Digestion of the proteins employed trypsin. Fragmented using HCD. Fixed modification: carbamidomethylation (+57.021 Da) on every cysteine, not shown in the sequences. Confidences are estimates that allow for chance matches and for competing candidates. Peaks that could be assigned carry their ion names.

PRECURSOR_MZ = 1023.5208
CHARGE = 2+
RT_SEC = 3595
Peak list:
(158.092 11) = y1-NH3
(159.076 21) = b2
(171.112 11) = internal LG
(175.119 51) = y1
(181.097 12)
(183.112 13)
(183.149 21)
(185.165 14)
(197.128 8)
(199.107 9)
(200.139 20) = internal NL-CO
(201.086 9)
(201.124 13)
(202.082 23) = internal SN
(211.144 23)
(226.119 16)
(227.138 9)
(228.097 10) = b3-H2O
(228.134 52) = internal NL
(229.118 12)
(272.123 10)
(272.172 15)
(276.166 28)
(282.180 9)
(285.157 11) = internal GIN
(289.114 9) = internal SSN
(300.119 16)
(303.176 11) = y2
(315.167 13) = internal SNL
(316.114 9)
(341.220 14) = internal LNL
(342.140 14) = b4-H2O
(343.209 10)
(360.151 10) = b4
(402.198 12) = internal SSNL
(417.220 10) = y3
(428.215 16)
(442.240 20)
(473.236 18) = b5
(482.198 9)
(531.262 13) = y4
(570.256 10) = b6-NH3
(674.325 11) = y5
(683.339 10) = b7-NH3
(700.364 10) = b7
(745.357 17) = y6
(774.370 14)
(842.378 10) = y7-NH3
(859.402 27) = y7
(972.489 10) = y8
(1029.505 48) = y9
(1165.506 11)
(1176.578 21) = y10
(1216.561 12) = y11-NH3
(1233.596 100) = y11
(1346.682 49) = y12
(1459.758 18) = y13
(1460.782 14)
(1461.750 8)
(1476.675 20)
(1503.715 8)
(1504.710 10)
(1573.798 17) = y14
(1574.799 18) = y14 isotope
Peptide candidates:
- ASSNLNLLGFGINAE(me)NNQR (0.90)
Modifications: methylation on E15
Elemental formula: C86H140N28O30
Bonds covered: 16 of 18
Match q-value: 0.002
Residues the ladder does not order: A1-S2, S3-N4